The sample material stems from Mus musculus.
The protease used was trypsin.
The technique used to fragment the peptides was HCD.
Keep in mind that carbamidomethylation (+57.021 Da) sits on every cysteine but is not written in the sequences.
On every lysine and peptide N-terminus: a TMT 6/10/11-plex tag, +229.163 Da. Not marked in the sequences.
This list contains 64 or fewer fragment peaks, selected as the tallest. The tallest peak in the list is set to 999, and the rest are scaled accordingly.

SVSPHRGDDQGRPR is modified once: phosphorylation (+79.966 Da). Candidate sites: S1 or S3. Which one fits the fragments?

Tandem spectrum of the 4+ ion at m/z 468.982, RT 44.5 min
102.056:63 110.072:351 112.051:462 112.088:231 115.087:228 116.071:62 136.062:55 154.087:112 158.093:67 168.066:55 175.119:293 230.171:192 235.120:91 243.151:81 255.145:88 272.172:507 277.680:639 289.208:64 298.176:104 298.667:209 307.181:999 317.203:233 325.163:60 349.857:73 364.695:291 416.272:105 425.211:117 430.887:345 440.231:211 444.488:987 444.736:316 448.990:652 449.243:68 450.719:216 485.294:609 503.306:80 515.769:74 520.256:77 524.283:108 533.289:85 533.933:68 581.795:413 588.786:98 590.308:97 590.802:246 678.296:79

The modification is assigned to S3: SVS(ph)PHRGDDQGRPR. Modification at S3 explains b1 at 317.203 and b2 at 416.272; modification at S1 does not.

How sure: 99%
Identified fragments:
307.181 → y5++
444.488 → precursor-H3PO4++++
485.294 → y4
272.172 → y2
581.795 → b9-H3PO4++
110.072 → Imm-H
430.887 → y11+++
444.736 → precursor-H3PO4++++ 13C
175.119 → y1
364.695 → y6++
317.203 → b1
112.088 → Imm-R-NH3
450.719 → y8++
298.667 → y5-NH3++
230.171 → whole tag
524.283 → b8-H3PO4++
416.272 → b2
588.786 → y10-NH3++
235.120 → int. PH
255.145 → y2-NH3
243.151 → y4++
678.296 → int. PHRGDD
520.256 → y9-NH3++
158.093 → y1-NH3
289.208 → a1
325.163 → b6+++